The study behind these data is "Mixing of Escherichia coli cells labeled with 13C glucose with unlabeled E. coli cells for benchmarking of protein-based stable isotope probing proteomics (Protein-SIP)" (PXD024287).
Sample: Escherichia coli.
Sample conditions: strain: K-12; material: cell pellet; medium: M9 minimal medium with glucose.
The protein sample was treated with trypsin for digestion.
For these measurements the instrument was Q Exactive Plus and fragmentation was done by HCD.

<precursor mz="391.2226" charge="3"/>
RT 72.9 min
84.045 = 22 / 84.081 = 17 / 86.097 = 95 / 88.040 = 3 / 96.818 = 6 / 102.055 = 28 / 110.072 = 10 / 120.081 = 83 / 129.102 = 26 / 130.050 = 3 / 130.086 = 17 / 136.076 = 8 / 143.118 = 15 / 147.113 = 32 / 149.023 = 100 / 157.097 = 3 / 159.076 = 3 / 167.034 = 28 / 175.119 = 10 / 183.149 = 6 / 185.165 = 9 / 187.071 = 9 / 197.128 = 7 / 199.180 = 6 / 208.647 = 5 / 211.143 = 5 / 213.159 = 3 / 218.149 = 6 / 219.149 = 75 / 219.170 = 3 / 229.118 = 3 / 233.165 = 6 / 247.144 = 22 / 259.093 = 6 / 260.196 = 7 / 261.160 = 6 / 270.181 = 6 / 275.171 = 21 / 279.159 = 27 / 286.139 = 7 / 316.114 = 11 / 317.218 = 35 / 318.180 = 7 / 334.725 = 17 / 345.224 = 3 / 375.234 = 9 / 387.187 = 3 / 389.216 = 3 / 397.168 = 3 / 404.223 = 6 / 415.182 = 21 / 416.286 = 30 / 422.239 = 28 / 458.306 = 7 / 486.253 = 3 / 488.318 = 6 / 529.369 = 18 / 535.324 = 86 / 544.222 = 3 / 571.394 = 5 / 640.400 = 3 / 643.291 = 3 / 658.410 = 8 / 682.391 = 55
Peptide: VGEEVEIVGIK
How sure: firm
Modified residues: none; Chemical formula: C52H90N12O18; Calculated monoisotopic mass: 1170.6496 Da; Precursor error: -3.1 ppm; Matched intensity: 35%; Bonds covered: 9 of 10; From protein: Elongation factor Tu (tufA, P0A6N3); Protein positions: 239-249; Taxon: Escherichia coli
Peaks accounted for:
147.11	y1 +K
260.20	y2 +I
317.22	y3 +G
416.29	y4 +V
208.65	y4++
529.37	y5 +I
658.41	y6 +E
157.10	b2 +VG
286.14	b3 +E
415.18	b4 +E
643.29	b6 +VE
130.09	y1-NH3
640.40	y6-H2O
397.17	b4-H2O
129.10	a2
387.19	a4
270.18	int. IVG
316.11	int. GEE
84.05	Imm-E-H2O
84.08	Imm-K-NH3
86.10	Imm-L/I
102.06	Imm-E
Likely also present: VFLFGAK, charge 2, m/z 391.23; its peaks: y2 218.15, b2 247.14, y3 275.17, y4 422.24, y5 535.32, y6 682.39